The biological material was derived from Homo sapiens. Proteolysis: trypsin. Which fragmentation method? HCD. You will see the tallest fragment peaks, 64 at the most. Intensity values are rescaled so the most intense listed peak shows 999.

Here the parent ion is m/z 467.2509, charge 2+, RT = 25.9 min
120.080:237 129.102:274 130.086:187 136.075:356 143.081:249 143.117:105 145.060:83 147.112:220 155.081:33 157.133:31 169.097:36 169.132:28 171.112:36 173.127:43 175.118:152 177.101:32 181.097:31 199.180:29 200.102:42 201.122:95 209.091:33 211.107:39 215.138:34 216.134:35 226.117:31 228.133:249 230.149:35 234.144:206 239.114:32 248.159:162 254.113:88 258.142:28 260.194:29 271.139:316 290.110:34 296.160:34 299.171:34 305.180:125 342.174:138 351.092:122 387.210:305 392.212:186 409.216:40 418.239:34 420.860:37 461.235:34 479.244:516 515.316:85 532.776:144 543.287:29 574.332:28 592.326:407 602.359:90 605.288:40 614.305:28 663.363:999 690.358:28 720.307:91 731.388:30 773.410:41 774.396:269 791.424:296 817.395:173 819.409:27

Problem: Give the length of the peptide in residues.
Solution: It has 9 residues.

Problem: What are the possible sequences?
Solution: {"[Carbamyl]-VQALSSASK": "almost certain"}

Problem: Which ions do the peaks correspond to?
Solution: y7 at 663.363; y5 at 479.244; y6 at 592.326; b2 at 271.139; y8-H2O++ at 387.210; y8 at 791.424; y1-H2O at 129.102; y8-NH3 at 774.396; b1 at 143.081; y1 at 147.112; y2 at 234.144; y1-NH3 at 130.086; y4 at 392.212; b3 at 342.174; y3 at 305.180; int LS at 201.122; b2-NH3 at 254.113; int LS-CO at 173.127; int QA at 200.102; y8-H2O at 773.410; y2-H2O at 216.134; y5-H2O at 461.235